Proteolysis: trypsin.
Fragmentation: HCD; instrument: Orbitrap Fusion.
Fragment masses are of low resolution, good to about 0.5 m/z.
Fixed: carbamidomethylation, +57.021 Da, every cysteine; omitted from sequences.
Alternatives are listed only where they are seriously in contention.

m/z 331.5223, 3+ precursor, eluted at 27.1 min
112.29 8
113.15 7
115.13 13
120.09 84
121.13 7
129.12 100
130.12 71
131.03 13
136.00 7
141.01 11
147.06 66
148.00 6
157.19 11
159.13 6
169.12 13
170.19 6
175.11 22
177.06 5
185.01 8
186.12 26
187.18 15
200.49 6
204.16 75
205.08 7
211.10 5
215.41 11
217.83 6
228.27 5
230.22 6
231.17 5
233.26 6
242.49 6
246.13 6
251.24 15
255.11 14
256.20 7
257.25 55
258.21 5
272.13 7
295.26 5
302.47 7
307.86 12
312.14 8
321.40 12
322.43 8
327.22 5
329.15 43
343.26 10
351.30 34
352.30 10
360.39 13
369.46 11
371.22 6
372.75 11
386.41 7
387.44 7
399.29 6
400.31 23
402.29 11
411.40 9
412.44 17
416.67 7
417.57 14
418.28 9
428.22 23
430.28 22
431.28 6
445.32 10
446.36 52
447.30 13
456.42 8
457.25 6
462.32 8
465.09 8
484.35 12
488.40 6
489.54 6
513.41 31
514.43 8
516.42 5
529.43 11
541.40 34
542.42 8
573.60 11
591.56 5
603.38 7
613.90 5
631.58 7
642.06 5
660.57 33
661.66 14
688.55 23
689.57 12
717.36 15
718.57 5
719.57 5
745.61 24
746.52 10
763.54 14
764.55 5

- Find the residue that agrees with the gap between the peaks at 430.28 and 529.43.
  gap=99.15; residue=valine (V); residue mass=99.07

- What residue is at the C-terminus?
  Lysine, written K.

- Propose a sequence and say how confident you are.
  TGDRVLFGK
Estimated probability: 99%

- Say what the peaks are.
  y1 = 147.06, y2 = 204.16, y3 = 351.30, y6 = 719.57, y6++ = 360.39, y8++ = 446.36, b2 = 159.13, b4 = 430.28, b5 = 529.43, y1-H2O = 129.12, y2-H2O = 186.12, b2-H2O = 141.01, a3 = 246.13, immonium F = 120.09, y3 iso1 = 352.30, b4 iso1 = 431.28

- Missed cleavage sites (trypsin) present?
  1 in total, after R4.